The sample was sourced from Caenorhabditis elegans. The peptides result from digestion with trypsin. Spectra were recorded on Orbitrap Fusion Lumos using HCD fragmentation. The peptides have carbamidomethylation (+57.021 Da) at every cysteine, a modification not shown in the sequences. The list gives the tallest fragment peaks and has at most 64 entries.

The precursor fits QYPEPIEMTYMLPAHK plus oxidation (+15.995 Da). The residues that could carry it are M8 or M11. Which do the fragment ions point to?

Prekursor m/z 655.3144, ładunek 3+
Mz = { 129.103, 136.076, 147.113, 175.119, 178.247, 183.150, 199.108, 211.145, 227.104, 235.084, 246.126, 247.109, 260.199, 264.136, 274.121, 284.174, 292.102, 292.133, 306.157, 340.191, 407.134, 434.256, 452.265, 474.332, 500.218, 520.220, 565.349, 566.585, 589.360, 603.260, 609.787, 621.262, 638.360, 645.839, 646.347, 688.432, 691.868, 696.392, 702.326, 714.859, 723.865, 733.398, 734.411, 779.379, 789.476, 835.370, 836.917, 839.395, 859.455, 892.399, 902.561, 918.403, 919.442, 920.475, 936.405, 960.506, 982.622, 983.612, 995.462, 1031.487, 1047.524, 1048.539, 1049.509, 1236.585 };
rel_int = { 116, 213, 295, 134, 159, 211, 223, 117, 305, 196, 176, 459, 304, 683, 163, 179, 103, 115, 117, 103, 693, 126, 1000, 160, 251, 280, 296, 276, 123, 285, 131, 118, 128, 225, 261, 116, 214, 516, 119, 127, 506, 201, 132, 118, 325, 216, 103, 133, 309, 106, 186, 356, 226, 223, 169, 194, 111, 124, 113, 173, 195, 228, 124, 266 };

M8 is the site: QYPEPIEM(ox)TYMLPAHK. The ion evidence from y6 at 696.392, y7 at 859.455 and y8 at 960.506 matches a modified M8 and not a modification on M11.

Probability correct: 99%
Annotation: 147.113 y1 | 284.174 y2 | 452.265 y4 | 565.349 y5 | 696.392 y6 | 859.455 y7 | 960.506 y8 | 1236.585 y10 | 723.865 y12^2 | 836.917 y14^2 | 292.133 b2 | 129.103 y1-18 | 434.256 y4-18 | 609.787 y10-18^2 | 691.868 y12-64^2 | 714.859 y12-18^2 | 779.379 y13-18^2 | 274.121 b2-18 | 500.218 b4-18 | 839.395 b7-18 | 264.136 a2 | 306.157 internal PAH | 340.191 internal EPI | 136.076 imm. Y